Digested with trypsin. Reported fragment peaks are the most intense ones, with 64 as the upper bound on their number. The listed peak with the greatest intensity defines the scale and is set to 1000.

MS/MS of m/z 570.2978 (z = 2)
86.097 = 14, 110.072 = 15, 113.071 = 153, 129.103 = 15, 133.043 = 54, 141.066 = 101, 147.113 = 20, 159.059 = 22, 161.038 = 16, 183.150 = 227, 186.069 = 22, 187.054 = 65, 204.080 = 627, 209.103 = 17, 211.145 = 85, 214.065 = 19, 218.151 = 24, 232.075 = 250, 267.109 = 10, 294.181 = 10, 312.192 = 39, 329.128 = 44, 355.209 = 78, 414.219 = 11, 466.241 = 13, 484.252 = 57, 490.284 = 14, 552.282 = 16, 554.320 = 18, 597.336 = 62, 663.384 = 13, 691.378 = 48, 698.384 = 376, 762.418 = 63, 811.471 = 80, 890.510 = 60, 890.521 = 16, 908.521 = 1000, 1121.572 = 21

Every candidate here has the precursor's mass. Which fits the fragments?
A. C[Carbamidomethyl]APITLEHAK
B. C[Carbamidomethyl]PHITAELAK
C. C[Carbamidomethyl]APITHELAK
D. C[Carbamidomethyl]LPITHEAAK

The answer is A, C[Carbamidomethyl]APITLEHAK.

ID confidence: 99%
Fragment matches: 147.113 -> y1, 218.151 -> y2, 355.209 -> y3, 484.252 -> y4, 597.336 -> y5, 698.384 -> y6, 811.471 -> y7, 908.521 -> y8, 490.284 -> y9^2, 232.075 -> b2, 329.128 -> b3, 129.103 -> y1-18, 466.241 -> y4-18, 890.510 -> y8-18, 214.065 -> b2-18, 133.043 -> a1, 204.080 -> a2, 183.150 -> internal-PI-28, 209.103 -> internal-HA, 211.145 -> internal-PI, 267.109 -> internal-EH, 294.181 -> internal-PIT-18, 312.192 -> internal-PIT, 554.320 -> internal-PITLE, 691.378 -> internal-PITLEH, 86.097 -> immonium L/I, 110.072 -> immonium H